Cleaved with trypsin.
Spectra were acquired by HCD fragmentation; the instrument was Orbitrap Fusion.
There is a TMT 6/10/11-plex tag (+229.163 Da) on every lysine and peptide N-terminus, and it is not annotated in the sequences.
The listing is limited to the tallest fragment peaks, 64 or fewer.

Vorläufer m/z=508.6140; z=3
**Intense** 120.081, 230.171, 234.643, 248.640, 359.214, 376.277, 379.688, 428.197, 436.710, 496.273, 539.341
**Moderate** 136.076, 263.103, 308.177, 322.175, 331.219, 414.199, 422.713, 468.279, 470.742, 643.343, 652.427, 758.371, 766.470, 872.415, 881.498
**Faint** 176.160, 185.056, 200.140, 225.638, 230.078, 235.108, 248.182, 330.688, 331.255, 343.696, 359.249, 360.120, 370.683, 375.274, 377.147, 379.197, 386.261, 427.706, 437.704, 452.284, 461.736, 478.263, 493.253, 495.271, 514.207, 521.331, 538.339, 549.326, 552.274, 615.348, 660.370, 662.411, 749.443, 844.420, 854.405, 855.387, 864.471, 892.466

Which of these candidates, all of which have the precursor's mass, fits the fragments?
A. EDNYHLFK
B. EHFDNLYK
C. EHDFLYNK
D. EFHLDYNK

EHFDNLYK, choice B. Ion matches (b and y): 2 for A, 15 for B, 7 for C and 5 for D.

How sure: confident
Fragment matches: 376.28 = y(1) | 539.34 = y(2) | 652.43 = y(3) | 766.47 = y(4) | 881.50 = y(5) | 359.21 = b(1) | 496.27 = b(2) | 248.64 = b(2)^2+ | 643.34 = b(3) | 322.18 = b(3)^2+ | 758.37 = b(4) | 379.69 = b(4)^2+ | 872.42 = b(5) | 436.71 = b(5)^2+ | 493.25 = b(6)^2+ | 359.25 = y(1)-NH3 | 521.33 = y(2)-H2O | 749.44 = y(4)-NH3 | 864.47 = y(5)-NH3 | 478.26 = b(2)-H2O | 370.68 = b(4)-H2O^2+ | 854.41 = b(5)-H2O | 855.39 = b(5)-NH3 | 427.71 = b(5)-H2O^2+ | 428.20 = b(5)-NH3^2+ | 331.22 = a(1) | 468.28 = a(2) | 615.35 = a(3) | 844.42 = a(5) | 230.08 = int. DN | 235.11 = int. FD-CO | 263.10 = int. FD | 377.15 = int. FDN | 514.21 = int. HFDN | 120.08 = imm. F | 136.08 = imm. Y | 230.17 = cleaved tag